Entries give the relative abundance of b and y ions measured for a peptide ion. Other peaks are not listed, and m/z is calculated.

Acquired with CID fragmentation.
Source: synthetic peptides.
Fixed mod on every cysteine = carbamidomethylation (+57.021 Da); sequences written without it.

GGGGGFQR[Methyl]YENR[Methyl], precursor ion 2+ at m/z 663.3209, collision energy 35
189.1346	50	y1
229.0931	40	b4
286.1146	250	b5
303.1775	539	y2
366.1828	20	b8++
432.2201	60	y3
433.1830	30	b6
447.2330	50	y6++
447.7145	20	b9++
512.2358	50	b10++
520.7672	50	y7++
549.2780	70	y8++
561.2416	100	b7
569.2573	40	b11++
577.7887	260	y9++
595.2834	250	y4
606.2994	210	y10++
634.8102	589	y11++
731.3583	50	b8
765.4002	10	y5
893.4588	10	y6
894.4217	70	b9
1023.4643	999	b10
1040.5272	40	y7
1097.5487	30	y8
1137.5072	300	b11
1154.5702	60	y9

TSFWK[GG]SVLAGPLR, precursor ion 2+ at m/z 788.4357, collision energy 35
288.2030	10	y2
336.1554	30	b3
385.2558	150	y3
442.2773	919	y4
513.3143	829	y5
522.2347	80	b4
527.8220	60	y9++
620.8617	460	y10++
626.3984	619	y6
644.8379	20	b11++
694.3959	519	y11++
701.3799	10	b12++
725.4669	240	y7
737.9119	30	y12++
764.3726	440	b5
812.4988	999	y8
851.4046	90	b6
950.4730	240	b7
1054.6367	430	y9
1063.5571	370	b8
1134.5942	509	b9
1191.6157	120	b10
1240.7161	80	y10
1387.7844	10	y11
1401.7526	90	b12

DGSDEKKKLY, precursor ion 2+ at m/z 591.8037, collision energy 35
182.0812	20	y1
260.0877	20	b3
295.1652	70	y2
375.1147	30	b4
404.7500	20	y6++
423.2602	70	y3
444.7247	110	b8++
462.2635	20	y7++
501.2667	589	b9++
504.1573	50	b5
505.7795	50	y8++
534.2902	999	y9++
551.3552	60	y4
632.2522	20	b6
679.4501	70	y5
760.3472	90	b7
808.4927	60	y6
888.4421	90	b8
923.5197	30	y7
1001.5262	10	b9

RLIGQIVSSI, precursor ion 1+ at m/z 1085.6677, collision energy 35
383.2765	40	b3
405.2344	20	y4
440.2980	180	b4
518.3184	40	y5
568.3566	260	b5
646.3770	10	y6
681.4406	220	b6
703.3985	40	y7
780.5090	300	b7
816.4825	60	y8
867.5411	300	b8
929.5666	80	y9
954.5731	999	b9

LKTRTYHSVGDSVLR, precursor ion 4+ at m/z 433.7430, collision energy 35
175.1190	80	y1
194.1394	30	y3++
237.6554	50	y4++
242.1863	40	b2
288.2030	999	y2
295.1689	20	y5++
300.6950	20	b5++
323.6796	140	y6++
329.8505	140	b8+++
343.2340	30	b3
362.8733	330	b9+++
373.2138	40	y7++
378.1964	20	y10+++
382.2267	150	b6++
387.2714	250	y3
416.7298	50	y8++
420.2228	609	b11+++
449.2335	300	b12+++
450.7561	220	b7++
463.9126	20	y12+++
474.3035	280	y4
482.2563	70	b13+++
485.2592	300	y9++
494.2722	260	b8++
497.5952	480	y13+++
499.3351	20	b4
519.9510	30	b14+++
540.2935	210	y14+++
543.8063	210	b9++
572.3171	130	b10++
589.3304	80	y5
617.3148	30	y11++
629.8306	390	b11++
646.3519	649	y6
673.3466	390	b12++
722.8808	60	b13++
745.4203	20	y7

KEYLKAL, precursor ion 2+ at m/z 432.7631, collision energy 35
132.1019	110	y1
203.1390	460	y2
258.1448	160	b2
304.1943	20	y5++
331.2340	240	y3
367.2158	739	b6++
368.7156	20	y6++
421.2082	80	b3
444.3181	120	y4
534.2922	370	b4
607.3813	619	y5
662.3872	789	b5
733.4243	170	b6
736.4240	999	y6

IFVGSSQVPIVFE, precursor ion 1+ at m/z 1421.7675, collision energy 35
504.2816	20	b5
604.3341	310	y5
703.4025	90	y6
719.3723	100	b7
818.4407	999	b8
831.4611	40	y7
915.4935	60	b9
918.4931	40	y8
1028.5775	320	b10
1062.5466	50	y10
1127.6459	919	b11
1161.6150	80	y11
1274.7144	529	b12
1308.6835	10	y12

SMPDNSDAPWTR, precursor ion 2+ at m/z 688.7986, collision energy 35
559.2987	70	y4
579.7623	999	y10++
630.3358	30	y5
745.3628	20	y6
818.2985	20	b8
832.3948	10	y7
1158.5175	60	y10

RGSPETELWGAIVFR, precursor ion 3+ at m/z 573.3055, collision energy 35
175.1190	20	y1
322.1874	330	y2
379.1774	40	b7++
421.2558	350	y3
424.7425	220	y7++
435.7194	290	b8++
481.2845	100	y8++
527.2573	40	b5
528.7591	999	b9++
534.3398	250	y4
545.8058	60	y9++
557.2698	230	b10++
592.7884	260	b11++
605.3770	180	y5
628.3049	20	b6
649.3304	340	b12++
662.3984	699	y6
698.8646	320	b13++
752.8934	10	y13++
757.3475	190	b7
772.3988	130	b14++
848.4777	260	y7
870.4316	320	b8
961.5618	20	y8
1184.5695	30	b11

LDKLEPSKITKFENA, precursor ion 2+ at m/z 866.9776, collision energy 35
333.1405	10	y3
357.2133	60	b3
470.2973	150	b4
480.2089	40	y4
563.3293	20	b10++
567.8113	30	y10++
599.3399	400	b5
608.3038	90	y5
627.3768	30	b11++
688.8746	50	y12++
696.3926	30	b6
700.9110	90	b12++
709.3515	160	y6
752.9221	809	y13++
765.4323	310	b13++
783.4247	40	b7
810.4356	50	y14++
822.4356	569	y7
911.5197	50	b8
950.5306	30	y8
1024.6038	120	b9
1037.5626	30	y9
1125.6514	100	b10
1134.6154	999	y10
1253.7463	180	b11
1263.6580	180	y11
1376.7421	100	y12
1400.8148	60	b12
1529.8574	20	b13

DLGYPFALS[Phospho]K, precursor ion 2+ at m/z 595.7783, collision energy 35
229.1183	180	b2
286.1397	230	b3
314.1112	50	y2
323.1540	10	y5++
371.6804	40	y6++
427.1952	40	y3
449.2031	380	b4
453.2121	40	y7++
481.7228	100	y8++
498.2323	140	y4
538.2648	539	y9++
645.3008	60	y5
693.3243	30	b6
742.3535	999	y6
764.3614	40	b7
877.4454	50	b8
905.4169	90	y7
962.4383	330	y8
1044.4438	100	b9

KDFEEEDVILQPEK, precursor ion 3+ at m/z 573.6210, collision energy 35
307.6790	80	y5++
364.2211	270	y6++
373.2082	470	y3
389.6663	20	b6++
391.1976	10	b3
413.7553	50	y7++
447.1798	80	b7++
471.2687	30	y8++
496.7140	450	b8++
501.2667	549	y4
520.2402	40	b4
535.7900	10	y9++
553.2560	609	b9++
600.3113	30	y10++
609.7981	250	b10++
614.3508	999	y5
649.2828	50	b5
664.8326	40	y11++
673.8273	490	b11++
722.3538	20	b12++
727.4349	639	y6
778.3254	50	b6
786.8751	270	b13++
826.5033	30	y7
893.3523	250	b7
941.5302	10	y8
992.4207	490	b8
1105.5048	140	b9
1218.5889	20	b10
1346.6475	20	b11

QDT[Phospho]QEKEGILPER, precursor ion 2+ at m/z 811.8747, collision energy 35
244.0928	30	b2
401.2143	869	y3
407.2269	20	y7++
425.1068	50	b3
470.1764	10	b7++
471.2744	10	y8++
514.2984	999	y4
535.7957	60	y9++
553.1654	30	b4
599.8250	130	y10++
611.7712	50	b10++
627.3824	50	y5
660.2976	20	b11++
682.2079	80	b5
684.4039	270	y6
690.3320	320	y11++
724.8189	30	b12++
747.8454	190	y12++
813.4465	50	y7
939.3455	10	b7
941.5414	130	y8
1070.5841	60	y9
1109.4510	40	b9
1198.6426	30	y10
1222.5352	40	b10